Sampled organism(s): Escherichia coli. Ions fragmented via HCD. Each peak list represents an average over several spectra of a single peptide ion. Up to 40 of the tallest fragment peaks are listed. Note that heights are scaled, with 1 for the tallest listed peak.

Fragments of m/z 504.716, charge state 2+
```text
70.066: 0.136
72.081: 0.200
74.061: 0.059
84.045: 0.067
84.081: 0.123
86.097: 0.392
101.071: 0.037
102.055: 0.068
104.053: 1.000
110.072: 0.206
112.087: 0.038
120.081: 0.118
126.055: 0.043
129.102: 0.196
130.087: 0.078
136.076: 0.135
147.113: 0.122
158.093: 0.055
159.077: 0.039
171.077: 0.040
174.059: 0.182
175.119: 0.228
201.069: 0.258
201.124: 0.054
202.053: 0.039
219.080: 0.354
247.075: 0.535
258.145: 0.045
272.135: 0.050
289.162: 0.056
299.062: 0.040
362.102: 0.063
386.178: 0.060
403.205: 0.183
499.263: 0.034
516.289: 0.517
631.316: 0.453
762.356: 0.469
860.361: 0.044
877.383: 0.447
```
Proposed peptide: MDMDLNNR
Confidence: 0.99
Close rivals: -
PTMs: none; Molecular formula: C38H65N13O15S2; Intensity explained: 69%; From protein: Putative double-stranded DNA mimic protein YciU (yciU, P0A8L7); Organism: Escherichia coli
Fragment assignments: 86.10 immonium L/I, 104.05 immonium M, 112.09 immonium R-NH3, 158.09 y1-NH3, 175.12 y1, 219.08 a2, 247.08 b2, 272.14 y2-NH3, 289.16 y2, 362.10 int DMD, 386.18 y3-NH3, 403.21 y3, 499.26 y4-NH3, 516.29 y4, 631.32 y5, 762.36 y6, 860.36 y7-NH3, 877.38 y7